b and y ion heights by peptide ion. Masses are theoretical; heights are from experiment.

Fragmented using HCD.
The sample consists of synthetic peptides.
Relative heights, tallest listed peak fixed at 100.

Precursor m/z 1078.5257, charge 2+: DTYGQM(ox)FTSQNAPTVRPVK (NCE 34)
147.113	8	y1
217.082	9	b2
343.234	16	y3
380.145	5	b3
437.167	9	b4
499.335	27	y4
565.225	10	b5
598.404	7	y5
649.365	3	y12++
699.451	5	y6
712.261	10	b6
796.504	100	y7
859.329	4	b7
867.541	37	y8
888.957	9	y16++
970.488	5	y17++
981.584	45	y9
1109.643	24	y10
1196.675	46	y11
1297.722	34	y12
1444.791	18	y13

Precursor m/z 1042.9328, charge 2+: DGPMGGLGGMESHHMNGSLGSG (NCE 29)
270.108	100	b3
458.170	22	b5
515.192	51	b6
591.273	20	y7
628.276	56	b7
804.821	14	b16++
814.351	22	y17++
833.332	19	b17++
842.862	45	y18++
859.373	57	y9
876.848	49	b18++
933.390	38	b19++
956.909	68	y20++
961.901	37	b20++
985.419	81	y21++
996.432	51	y10
1083.464	26	y11
1212.506	22	y12
1400.568	22	y14
1457.590	51	y15

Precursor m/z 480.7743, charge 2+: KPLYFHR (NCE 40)
175.119	92	y1
226.155	11	b2
311.658	2	y4++
312.178	13	y2
339.239	4	b3
368.200	2	y5++
416.727	13	y6++
459.246	25	y3
502.302	2	b4
622.310	72	y4
735.394	59	y5
786.430	2	b6
832.446	100	y6

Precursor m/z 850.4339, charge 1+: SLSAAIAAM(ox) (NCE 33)
166.053	57	y1
201.123	24	b2
237.090	62	y2
288.155	12	b3
308.127	50	y3
359.193	24	b4
421.212	24	y4
430.230	100	b5
543.314	18	b6
614.351	9	b7

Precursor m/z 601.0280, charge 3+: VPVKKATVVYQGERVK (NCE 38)
147.113	17	y1
197.128	40	b2
246.181	5	y2
296.197	4	b3
358.706	4	y6++
362.739	35	b7++
402.282	12	y3
412.274	32	b8++
424.292	5	b4
440.238	18	y7++
531.325	5	y4
552.387	4	b5
588.346	99	y5
623.424	6	b6
689.396	17	y12++
716.405	78	y6
724.472	23	b7
753.444	22	y13++
802.978	7	y14++
823.540	23	b8
851.504	7	y15++
879.468	100	y7
922.608	7	b9
978.537	38	y8
1077.605	11	y9
1178.653	12	y10
1249.690	19	y11
1377.785	8	y12

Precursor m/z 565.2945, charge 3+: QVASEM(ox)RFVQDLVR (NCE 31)
175.119	18	y1
228.134	15	b2
274.187	2	y2
299.171	2	b3
387.271	29	y3
502.298	17	y4
516.801	6	y8++
590.319	28	y9++
630.357	34	y5
654.840	25	y10++
698.356	52	y11++
729.425	9	y6
733.875	100	y12++
783.409	11	y13++
876.494	2	y7

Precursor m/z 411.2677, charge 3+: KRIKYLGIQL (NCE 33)
132.102	96	y1
260.160	3	y2
263.695	2	b4++
285.203	9	b2
345.227	9	b5++
398.287	5	b3
401.769	28	b6++
430.279	100	b7++
486.821	91	b8++
526.382	16	b4
550.851	10	b9++
689.446	27	b5
802.530	37	b6
859.551	57	b7
972.635	6	b8

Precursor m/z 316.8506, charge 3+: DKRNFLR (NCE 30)
175.119	74	y1
200.619	3	b3++
218.139	6	y3++
257.640	3	b4++
288.203	96	y2
353.211	100	y5++
400.230	18	b3
417.259	53	y6++
435.271	33	y3
514.273	6	b4
549.314	25	y4

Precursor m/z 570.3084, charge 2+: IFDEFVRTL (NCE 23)
132.102	1	y1
261.160	41	b2
376.187	14	b3
389.251	17	y3
454.237	3	b7++
488.319	17	y4
504.761	6	b8++
505.229	8	b4
513.766	9	y8++
635.388	23	y5
652.298	4	b5
751.366	3	b6
764.430	17	y6
879.457	100	y7
907.467	6	b7
1008.515	2	b8
1026.526	25	y8

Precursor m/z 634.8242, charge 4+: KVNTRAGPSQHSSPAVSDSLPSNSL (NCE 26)
110.071	4	H immonium
132.102	14	y1
219.134	36	y2
228.171	2	b2
333.177	9	y3
420.209	4	y4
421.890	2	b12+++
450.901	7	b13+++
483.252	4	b14+++
506.931	36	b15+++
517.262	100	y5
539.953	20	b16+++
568.964	18	b17+++
588.815	5	b11++
607.306	48	b18+++
632.331	4	b12++
636.317	70	b19+++
674.012	9	b20+++
675.847	25	b13++
759.892	41	b15++
773.388	5	b23+++
802.398	7	b24+++
809.426	36	b16++
852.942	11	b17++
910.456	14	b18++
953.972	52	b19++
1010.514	38	b20++

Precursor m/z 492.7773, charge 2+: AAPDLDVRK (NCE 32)
143.081	6	b2
147.113	5	y1
240.134	1	b3
303.214	1	y2
315.700	2	y5++
373.214	2	y6++
402.282	19	y3
421.740	100	y7++
457.259	5	y8++
517.309	8	y4
630.393	17	y5
745.420	21	y6
838.442	3	b8
842.473	16	y7

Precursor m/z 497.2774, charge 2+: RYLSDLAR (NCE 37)
175.119	62	y1
246.156	5	y2
320.172	3	b2
359.240	63	y3
433.256	3	b3
474.267	3	y4
520.288	6	b4
561.299	11	y5
635.315	100	b5
674.383	21	y6
748.399	22	b6
819.436	14	b7
837.446	30	y7